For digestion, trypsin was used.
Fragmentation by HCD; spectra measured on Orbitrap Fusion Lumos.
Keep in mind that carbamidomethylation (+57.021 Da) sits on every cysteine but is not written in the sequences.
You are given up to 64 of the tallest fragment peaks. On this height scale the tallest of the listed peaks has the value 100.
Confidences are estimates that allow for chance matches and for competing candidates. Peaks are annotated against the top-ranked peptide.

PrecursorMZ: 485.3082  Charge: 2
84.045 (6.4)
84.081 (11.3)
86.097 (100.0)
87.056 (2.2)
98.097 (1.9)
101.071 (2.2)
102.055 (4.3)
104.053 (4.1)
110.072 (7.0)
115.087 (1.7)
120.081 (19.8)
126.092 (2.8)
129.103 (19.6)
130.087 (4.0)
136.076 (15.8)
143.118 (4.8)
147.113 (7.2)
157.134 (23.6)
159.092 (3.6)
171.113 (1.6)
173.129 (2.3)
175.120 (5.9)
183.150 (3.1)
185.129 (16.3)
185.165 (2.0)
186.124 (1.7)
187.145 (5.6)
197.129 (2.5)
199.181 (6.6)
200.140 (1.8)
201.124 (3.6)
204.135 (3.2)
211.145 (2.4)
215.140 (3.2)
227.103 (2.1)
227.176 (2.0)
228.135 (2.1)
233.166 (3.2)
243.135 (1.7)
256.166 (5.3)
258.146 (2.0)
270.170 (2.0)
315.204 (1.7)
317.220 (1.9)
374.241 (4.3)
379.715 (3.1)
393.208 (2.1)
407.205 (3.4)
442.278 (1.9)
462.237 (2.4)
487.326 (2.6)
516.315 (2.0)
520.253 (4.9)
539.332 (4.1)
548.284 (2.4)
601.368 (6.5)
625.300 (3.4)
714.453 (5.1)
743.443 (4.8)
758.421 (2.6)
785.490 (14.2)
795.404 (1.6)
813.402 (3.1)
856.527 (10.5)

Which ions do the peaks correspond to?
[(84.05, "imm Q-NH3"), (84.08, "imm K-NH3"), (86.10, "imm L/I"), (87.06, "imm N"), (101.07, "imm Q"), (129.10, "y1-H2O"), (130.09, "y1-NH3"), (147.11, "y1"), (157.13, "a2"), (185.13, "b2"), (200.14, "int(QV-CO)"), (228.14, "int(QV)"), (256.17, "b3"), (374.24, "y3"), (601.37, "y5"), (714.45, "y6"), (785.49, "y7"), (856.53, "y8")]

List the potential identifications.
IAALQVNLK
Conf.: confident, 99%
Lower-ranked matches: none

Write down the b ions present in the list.
b2 and b3.

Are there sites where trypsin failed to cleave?
It has none.

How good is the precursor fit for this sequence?
With a calculated m/z of 485.3082, the error comes to 0.0 ppm.

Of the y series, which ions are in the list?
y1, y3, y5, y6, y7 and y8.